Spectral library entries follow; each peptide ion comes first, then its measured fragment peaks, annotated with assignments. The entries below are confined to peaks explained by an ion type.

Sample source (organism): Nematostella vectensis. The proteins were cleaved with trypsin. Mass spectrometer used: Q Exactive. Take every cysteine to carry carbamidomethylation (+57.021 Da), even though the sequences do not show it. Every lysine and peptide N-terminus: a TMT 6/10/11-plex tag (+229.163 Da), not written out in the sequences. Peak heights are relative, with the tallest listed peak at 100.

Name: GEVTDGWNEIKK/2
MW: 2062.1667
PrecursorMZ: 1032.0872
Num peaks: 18
230.169 100 intact tag
287.190 7 b1
376.274 48 y1
388.238 11 a2
416.233 27 b2
487.306 8 a3
515.301 14 b3
616.347 7 b4
731.374 52 b5
733.530 19 y2
788.395 6 b6
846.613 10 y3
974.474 4 b7
975.653 4 y4
1088.520 4 b8
1089.697 7 y5
1217.557 7 b9
1332.797 34 y7
Confidence: secure